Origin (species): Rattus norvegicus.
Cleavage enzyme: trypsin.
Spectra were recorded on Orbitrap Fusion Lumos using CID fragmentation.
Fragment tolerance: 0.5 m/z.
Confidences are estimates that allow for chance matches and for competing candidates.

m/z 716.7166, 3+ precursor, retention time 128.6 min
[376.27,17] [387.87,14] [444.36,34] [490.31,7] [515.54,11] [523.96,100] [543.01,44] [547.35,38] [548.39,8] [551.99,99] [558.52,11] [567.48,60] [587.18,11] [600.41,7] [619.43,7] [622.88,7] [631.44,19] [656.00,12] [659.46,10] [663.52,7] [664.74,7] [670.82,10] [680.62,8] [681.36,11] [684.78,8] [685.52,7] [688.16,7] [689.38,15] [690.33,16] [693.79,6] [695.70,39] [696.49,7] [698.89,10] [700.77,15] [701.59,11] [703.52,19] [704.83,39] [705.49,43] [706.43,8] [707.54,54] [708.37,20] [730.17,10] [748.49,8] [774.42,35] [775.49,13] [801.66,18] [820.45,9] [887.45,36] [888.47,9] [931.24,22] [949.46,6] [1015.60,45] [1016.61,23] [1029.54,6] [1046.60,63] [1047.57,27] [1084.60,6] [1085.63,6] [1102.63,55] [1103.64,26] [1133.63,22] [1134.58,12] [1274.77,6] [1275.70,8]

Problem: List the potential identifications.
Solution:
1. (tmt)-TATAEALQSPELC(cam)GNK(tmt), 99%

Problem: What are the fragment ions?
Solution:
  523.96 y7++
  551.99 b9++
  1046.60 y7
  567.48 y8++
  1102.63 b9
  707.54 y4
  1015.60 b8
  543.01 b9-H2O++
  547.35 y3
  774.42 b6
  1047.57 y7 iso1
  1103.64 b9 iso1
  1016.61 b8 iso1
  1133.63 y8
  708.37 y4 iso1
  631.44 y9++
  703.52 b5
  801.66 b13++
  376.27 y1
  690.33 y4-NH3
  689.38 y4-H2O
  387.87 b6++
  775.49 b6 iso1
  656.00 b11-H2O++
  1134.58 y8 iso1
  558.52 y8-H2O++
  820.45 y5
  548.39 y3 iso1
  490.31 y2
  685.52 b5-H2O
  688.16 y10++
  600.41 b10++
  1029.54 y7-NH3
  1084.60 b9-H2O
  949.46 y6

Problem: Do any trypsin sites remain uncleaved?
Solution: The peptide contains none.

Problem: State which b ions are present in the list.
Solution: b5, b6, b8, b9, b10 and b13.

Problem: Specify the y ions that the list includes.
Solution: y1, y2, y3, y4, y5, y6, y7, y8, y9 and y10.